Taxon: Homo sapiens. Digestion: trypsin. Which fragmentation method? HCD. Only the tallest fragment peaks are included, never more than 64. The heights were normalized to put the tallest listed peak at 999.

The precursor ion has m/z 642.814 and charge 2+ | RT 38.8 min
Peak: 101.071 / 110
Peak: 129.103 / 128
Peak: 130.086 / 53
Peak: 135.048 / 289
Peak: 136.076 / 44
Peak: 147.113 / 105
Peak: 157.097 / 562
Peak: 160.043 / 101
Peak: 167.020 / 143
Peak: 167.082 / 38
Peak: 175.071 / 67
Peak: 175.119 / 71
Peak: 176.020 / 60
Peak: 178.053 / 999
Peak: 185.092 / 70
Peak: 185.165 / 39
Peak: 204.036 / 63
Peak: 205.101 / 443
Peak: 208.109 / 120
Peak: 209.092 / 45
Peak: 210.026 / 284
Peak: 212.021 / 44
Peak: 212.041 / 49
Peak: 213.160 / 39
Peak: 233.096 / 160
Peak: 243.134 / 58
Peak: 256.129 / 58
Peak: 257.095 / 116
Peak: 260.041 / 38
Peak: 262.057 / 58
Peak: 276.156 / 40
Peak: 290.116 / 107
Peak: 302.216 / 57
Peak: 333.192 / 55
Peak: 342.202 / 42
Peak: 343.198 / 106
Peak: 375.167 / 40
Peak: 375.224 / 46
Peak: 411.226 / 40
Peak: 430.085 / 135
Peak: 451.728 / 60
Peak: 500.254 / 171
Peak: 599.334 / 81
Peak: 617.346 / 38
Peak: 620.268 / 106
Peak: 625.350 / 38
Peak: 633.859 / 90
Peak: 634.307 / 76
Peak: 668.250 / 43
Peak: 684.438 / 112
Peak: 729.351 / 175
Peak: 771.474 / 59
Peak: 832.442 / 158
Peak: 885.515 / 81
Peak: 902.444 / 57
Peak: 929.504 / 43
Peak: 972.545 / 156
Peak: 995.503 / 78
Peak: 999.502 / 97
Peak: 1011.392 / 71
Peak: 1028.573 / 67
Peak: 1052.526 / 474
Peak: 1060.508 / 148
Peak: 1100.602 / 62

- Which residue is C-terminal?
  K, lysine.

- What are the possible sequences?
  1. TMGYSQEIVEK (confidence 99%)

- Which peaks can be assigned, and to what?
  y1: 147.113
y2: 276.156
y3: 375.224
y5: 617.346
y7: 832.442
y8: 995.503
y9: 1052.526
b2: 233.096
b3: 290.116
y1-H2O: 129.103
y1-NH3: 130.086
a2: 205.101
int(EIV): 342.202
imm Q: 101.071
imm Y: 136.076